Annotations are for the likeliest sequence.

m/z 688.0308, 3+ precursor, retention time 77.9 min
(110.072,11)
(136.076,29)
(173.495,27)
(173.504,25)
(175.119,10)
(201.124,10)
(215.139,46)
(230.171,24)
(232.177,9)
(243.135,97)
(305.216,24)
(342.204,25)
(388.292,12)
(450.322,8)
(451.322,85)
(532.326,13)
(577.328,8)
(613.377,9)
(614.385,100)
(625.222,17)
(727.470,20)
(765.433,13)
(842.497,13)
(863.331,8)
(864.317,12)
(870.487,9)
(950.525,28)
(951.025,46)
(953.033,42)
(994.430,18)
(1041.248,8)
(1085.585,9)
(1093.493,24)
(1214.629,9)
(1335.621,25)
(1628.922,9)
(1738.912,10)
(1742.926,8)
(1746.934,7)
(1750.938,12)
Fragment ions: y1 = 451.322; y2 = 614.385; y3 = 727.470; y4 = 842.497; y6 = 1085.585; y7 = 1214.629; b2 = 243.135; b3 = 342.204; b11 = 1335.621; a2 = 215.139; imm(H) = 110.072; imm(Y) = 136.076; intact tag = 305.216
Potential peptides:
1) IEVLQQHENEDIYK[+304.2071] 99%
Modifications: a TMTpro tag on K14
Formula: C85[13C]7H145N21[15N]2O30
Monoisotopic mass: 2061.0703 Da
Mass error: +0.1 ppm
Explained intensity: 54%
Backbone bonds with an ion: 8 of 13
Species: Mus musculus

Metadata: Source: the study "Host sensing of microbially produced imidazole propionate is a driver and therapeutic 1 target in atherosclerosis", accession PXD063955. The sample was sourced from Mus musculus. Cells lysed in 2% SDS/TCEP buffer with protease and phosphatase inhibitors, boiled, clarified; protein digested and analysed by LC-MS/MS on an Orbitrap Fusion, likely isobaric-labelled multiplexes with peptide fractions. The digest was prepared with trypsin. The mass spectrometer used was Orbitrap Fusion, with HCD as the fragmentation method.